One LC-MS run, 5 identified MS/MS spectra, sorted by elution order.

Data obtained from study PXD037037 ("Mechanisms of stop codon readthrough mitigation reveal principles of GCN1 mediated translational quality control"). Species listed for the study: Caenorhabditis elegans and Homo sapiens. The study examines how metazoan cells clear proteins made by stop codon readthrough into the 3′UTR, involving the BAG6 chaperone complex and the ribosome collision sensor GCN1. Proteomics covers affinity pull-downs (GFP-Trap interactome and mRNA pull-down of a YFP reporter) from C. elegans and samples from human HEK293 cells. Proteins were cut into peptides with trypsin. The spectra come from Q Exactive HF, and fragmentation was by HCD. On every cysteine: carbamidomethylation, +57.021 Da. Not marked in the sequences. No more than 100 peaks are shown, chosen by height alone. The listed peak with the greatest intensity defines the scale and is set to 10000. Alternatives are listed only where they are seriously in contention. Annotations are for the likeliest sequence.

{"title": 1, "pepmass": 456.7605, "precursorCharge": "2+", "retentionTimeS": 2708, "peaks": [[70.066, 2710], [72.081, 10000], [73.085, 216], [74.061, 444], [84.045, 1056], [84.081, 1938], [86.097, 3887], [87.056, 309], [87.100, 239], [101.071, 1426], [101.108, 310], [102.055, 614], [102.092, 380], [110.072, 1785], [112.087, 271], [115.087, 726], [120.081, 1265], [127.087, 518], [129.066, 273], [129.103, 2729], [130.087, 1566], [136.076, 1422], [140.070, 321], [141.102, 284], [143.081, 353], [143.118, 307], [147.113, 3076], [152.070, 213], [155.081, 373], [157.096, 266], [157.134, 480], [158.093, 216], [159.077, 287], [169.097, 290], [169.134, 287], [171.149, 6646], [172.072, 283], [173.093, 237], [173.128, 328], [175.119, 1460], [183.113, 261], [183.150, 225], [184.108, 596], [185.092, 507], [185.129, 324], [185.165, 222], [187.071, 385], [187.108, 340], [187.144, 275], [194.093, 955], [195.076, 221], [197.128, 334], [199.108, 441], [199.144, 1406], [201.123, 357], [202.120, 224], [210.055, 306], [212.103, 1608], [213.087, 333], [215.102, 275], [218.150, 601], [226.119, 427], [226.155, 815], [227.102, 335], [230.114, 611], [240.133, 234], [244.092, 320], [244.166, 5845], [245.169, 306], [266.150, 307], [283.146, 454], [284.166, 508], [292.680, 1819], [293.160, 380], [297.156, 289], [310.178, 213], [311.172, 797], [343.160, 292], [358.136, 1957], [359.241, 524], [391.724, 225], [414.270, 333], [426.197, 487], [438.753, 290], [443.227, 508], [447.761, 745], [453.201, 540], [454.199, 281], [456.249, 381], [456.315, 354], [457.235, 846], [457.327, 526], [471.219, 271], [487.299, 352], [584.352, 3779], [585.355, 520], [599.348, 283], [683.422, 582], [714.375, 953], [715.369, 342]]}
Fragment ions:
mz,ion
70.066,imm. P
72.081,imm. V
73.085,imm. V isotope
84.081,imm. K-NH3
86.097,imm. L/I
87.056,imm. N
87.100,imm. L/I isotope
101.108,imm. K
129.103,y1-H2O
130.087,y1-NH3
147.113,y1
159.077,int. DA-CO
171.149,a2
172.072,int. NG
187.071,int. DA
187.108,int. VD-CO
199.144,b2
215.102,int. VD
226.155,y2-H2O
244.166,y2
245.169,y2 isotope
358.136,int. DANG
414.270,y4
599.348,y6
714.375,y7
Top hit: VVDANGIPK - high, 95%
Elemental formula: C40H69N11O13
Explained intensity: 53%
Protein match: E1 ubiquitin-activating enzyme (uba-1, Q27481)
Taxon: Caenorhabditis elegans
Order not shown by the fragments: A4-N5, G6-I7

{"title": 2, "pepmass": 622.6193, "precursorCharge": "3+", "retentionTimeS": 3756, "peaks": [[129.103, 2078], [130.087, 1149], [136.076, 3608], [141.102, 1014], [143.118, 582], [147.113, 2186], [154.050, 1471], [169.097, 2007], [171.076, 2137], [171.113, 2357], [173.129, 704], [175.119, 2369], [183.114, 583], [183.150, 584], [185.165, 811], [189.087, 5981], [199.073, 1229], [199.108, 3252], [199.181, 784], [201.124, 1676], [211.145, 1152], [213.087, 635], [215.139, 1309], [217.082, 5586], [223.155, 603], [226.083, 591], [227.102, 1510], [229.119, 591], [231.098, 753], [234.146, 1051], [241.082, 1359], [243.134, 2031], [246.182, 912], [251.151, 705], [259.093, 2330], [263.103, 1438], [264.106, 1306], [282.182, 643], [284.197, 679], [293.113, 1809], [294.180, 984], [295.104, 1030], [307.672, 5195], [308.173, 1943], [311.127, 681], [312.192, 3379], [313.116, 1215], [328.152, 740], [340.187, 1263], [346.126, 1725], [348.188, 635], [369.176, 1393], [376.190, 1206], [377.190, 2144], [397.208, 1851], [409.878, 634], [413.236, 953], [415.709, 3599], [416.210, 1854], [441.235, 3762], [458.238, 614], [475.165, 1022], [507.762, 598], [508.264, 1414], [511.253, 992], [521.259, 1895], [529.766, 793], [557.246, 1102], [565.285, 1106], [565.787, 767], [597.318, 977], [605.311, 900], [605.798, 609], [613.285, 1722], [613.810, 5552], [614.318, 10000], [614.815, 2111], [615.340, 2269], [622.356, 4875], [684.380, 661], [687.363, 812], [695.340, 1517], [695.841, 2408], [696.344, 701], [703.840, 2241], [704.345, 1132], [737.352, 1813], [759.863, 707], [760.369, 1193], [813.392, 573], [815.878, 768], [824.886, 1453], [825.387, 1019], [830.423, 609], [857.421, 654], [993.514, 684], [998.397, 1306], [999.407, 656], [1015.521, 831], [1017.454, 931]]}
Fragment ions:
mz,ion
129.103,y1-H2O
130.087,y1-NH3
136.076,imm. Y
147.113,y1
189.087,a2
199.073,b2-H2O
217.082,b2
234.146,y2
313.116,b3-H2O
340.187,int. LPE
348.188,y3
369.176,y6++
511.253,y4
703.840,y12++
704.345,y12++ isotope
737.352,y6
998.397,b9-H2O
999.407,b9-H2O isotope
Top hit: ESNEPMRGDLPEYNSK - very high, 99%
Elemental formula: C77H120N22O30S
Explained intensity: 22%
Order not shown by the fragments: E1-S2, N3-E4, P5-L10, P11-E12

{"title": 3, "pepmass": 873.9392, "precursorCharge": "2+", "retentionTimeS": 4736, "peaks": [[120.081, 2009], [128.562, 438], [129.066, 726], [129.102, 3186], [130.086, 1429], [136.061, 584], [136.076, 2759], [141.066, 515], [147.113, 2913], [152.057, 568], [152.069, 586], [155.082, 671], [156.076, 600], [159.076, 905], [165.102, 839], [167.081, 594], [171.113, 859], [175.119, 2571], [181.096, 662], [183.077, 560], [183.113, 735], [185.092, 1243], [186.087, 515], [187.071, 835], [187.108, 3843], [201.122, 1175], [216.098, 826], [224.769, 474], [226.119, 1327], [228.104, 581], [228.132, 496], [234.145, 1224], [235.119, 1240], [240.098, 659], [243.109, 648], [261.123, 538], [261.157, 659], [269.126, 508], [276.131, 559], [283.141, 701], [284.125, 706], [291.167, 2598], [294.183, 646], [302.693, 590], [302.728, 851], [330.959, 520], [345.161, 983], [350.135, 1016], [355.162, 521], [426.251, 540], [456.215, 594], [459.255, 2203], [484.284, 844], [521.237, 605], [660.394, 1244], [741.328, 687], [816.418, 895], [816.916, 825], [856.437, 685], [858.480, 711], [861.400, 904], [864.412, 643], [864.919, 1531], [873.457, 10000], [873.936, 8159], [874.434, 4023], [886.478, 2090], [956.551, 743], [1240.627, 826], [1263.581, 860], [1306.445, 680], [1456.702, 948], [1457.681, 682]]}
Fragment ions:
mz,ion
120.081,imm. F
129.102,y1-H2O
130.086,y1-NH3
147.113,y1
187.108,a2
234.145,y2
291.167,y3
355.162,int. PQE
484.284,b4
816.418,y15++
816.916,y15++ isotope
858.480,a8
861.400,y8
864.919,parent-H2O++
873.936,parent++
874.434,parent++ isotope
886.478,b8
1240.627,b11
1263.581,y12
1456.702,b13
Top hit: DVLRPSAFPQETDGSK - high, 90%
Elemental formula: C75H119N21O27
Explained intensity: 43%
Protein match: RING-type domain-containing protein (CELE_T20F5.6, P91482)
Taxon: Caenorhabditis elegans
Order not shown by the fragments: V2-R4, P5-F8, P9-E11, T12-D13

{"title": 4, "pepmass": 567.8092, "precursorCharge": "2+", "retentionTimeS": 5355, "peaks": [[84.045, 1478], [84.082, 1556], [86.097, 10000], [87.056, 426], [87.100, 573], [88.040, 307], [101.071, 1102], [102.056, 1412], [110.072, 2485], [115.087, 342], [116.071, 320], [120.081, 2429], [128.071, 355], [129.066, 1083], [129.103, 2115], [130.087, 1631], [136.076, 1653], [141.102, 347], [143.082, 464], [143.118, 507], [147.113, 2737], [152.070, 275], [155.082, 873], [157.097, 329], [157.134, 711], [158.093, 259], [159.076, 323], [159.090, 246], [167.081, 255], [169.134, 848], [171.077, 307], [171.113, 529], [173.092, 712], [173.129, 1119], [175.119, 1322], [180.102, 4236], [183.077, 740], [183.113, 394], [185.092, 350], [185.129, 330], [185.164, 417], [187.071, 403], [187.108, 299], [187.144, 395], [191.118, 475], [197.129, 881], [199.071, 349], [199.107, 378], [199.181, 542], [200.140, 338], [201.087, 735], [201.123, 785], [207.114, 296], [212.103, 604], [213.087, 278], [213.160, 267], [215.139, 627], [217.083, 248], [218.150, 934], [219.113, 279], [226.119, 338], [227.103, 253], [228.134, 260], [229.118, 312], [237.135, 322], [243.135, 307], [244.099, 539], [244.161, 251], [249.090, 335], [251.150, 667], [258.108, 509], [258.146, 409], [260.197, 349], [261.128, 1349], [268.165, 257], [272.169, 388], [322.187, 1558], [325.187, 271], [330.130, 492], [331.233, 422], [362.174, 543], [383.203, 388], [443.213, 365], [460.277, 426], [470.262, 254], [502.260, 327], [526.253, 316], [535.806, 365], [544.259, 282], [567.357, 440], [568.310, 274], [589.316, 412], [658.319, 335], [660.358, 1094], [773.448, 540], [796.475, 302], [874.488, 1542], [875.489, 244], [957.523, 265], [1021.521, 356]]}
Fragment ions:
mz,ion
84.045,imm. E-H2O
84.082,imm. K-NH3
86.097,imm. L/I
87.100,imm. L/I isotope
102.056,imm. E
129.103,y1-H2O
130.087,y1-NH3
147.113,y1
197.129,b2-CH4SO
200.140,y2-H2O
201.123,y2-NH3
218.150,y2
261.128,b2
330.130,int. AEE
331.233,y3
362.174,b3
443.213,int. LAEE
460.277,y4
502.260,y9-H2O++
535.806,parent-CH4SO++
589.316,y5
660.358,y6
773.448,y7
874.488,y8
875.489,y8 isotope
957.523,y9-CH4SO
1021.521,y9
Top hit: IM(ox)TLAEELAK - very high, 99%
Elemental formula: C49H87N11O17S
Explained intensity: 44%
Protein match: Mannosyl-oligosaccharide 1,2-alpha-mannosidase mans-2 (mans-2, Q18788)
Taxon: Caenorhabditis elegans
Order not shown by the fragments: none

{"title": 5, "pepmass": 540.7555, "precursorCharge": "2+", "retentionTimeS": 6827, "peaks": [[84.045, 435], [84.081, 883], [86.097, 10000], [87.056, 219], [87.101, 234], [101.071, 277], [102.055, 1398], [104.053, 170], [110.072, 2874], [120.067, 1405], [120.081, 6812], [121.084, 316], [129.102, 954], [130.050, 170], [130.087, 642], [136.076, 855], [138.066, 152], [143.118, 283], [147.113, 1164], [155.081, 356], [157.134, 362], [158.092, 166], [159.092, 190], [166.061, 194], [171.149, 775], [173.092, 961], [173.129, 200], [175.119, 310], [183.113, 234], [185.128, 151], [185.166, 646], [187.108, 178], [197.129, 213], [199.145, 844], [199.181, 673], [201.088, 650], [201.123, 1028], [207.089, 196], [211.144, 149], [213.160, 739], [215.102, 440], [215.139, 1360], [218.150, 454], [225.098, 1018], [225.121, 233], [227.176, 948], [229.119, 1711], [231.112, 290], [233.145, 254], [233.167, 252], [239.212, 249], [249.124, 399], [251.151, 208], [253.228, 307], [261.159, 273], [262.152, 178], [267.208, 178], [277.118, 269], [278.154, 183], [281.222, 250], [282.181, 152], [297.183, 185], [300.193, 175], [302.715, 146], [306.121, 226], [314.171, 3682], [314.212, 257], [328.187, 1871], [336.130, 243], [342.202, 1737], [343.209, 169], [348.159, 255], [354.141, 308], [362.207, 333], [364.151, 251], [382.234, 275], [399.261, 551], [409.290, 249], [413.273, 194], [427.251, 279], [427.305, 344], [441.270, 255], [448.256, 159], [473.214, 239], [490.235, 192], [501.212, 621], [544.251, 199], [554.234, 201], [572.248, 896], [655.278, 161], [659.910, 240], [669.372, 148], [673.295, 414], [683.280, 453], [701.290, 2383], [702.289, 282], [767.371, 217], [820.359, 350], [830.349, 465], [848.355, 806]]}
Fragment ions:
mz,ion
84.045,imm. E-H2O
86.097,imm. L/I
87.101,imm. L/I isotope
102.055,y1-H2O
110.072,imm. H
120.067,y1
120.081,imm. F
121.084,imm. F isotope
173.092,int. AE-CO
201.088,int. AE
207.089,b2-H2O
215.139,y2-H2O
225.098,b2
233.145,y2
233.167,int. FL-CO
249.124,int. EF-CO
261.159,int. FL
277.118,int. EF
336.130,b3-H2O
348.159,int. EFA
354.141,b3
362.207,y3-H2O
364.151,int. SEF
473.214,a4
501.212,b4
544.251,a5
554.234,b5-H2O
572.248,b5
673.295,a6
683.280,b6-H2O
701.290,b6
702.289,b6 isotope
820.359,a7
830.349,b7-H2O
848.355,b7
Top hit: HSEFAEFLT - very high, 99%
Elemental formula: C50H69N11O16
Explained intensity: 55%
Protein match: COP9 signalosome complex subunit 4 (csn-4, Q9N359)
Taxon: Caenorhabditis elegans
Order not shown by the fragments: H1-S2